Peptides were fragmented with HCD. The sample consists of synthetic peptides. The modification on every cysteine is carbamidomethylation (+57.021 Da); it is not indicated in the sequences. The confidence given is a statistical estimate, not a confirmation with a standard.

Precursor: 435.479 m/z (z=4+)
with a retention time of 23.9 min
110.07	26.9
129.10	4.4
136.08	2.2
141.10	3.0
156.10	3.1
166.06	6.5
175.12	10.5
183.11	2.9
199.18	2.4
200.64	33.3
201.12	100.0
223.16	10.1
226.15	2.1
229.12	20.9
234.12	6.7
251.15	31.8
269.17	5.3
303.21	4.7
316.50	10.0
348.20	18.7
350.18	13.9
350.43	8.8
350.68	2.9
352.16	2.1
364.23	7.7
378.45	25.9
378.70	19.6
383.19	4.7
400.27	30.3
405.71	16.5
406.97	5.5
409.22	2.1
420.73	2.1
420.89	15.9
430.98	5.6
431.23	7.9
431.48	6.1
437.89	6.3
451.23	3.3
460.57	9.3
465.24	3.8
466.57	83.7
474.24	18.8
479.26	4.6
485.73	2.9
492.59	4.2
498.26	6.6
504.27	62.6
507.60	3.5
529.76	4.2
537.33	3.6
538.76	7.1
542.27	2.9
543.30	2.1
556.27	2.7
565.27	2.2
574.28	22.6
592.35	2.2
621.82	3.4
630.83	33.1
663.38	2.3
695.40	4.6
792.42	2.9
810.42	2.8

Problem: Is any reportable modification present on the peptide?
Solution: No.

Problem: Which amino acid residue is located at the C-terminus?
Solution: R = arginine.

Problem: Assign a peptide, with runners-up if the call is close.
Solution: DILHLAEHDGTHPKR (firm, 99%)

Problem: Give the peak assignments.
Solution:
110.07  imm(H)
175.12  y1
200.64  y3^2
201.12  a2
223.16  internal-LH-CO
226.15  internal-PK
229.12  b2
251.15  internal-LH
269.17  y4^2
303.21  y2
316.50  y8^3
348.20  y6^2
350.18  y12^4
350.43  y12^4+i
364.23  internal-ILH
378.45  y13^4
378.70  y13^4+i
383.19  y10^3
400.27  y3
405.71  y7^2
420.89  y11^3
430.98  prec-H2O^4
431.23  prec-NH3^4
431.48  prec-NH3^4+i
451.23  internal-HLAE
465.24  b8^2
466.57  y12^3
474.24  y8^2
479.26  b4
504.27  y13^3
529.76  y9-H2O^2
537.33  y4
538.76  y9^2
565.27  y10-H2O^2
574.28  y10^2
592.35  b5
621.82  y11-H2O^2
630.83  y11^2
663.38  b6
695.40  y6
792.42  b7
810.42  y7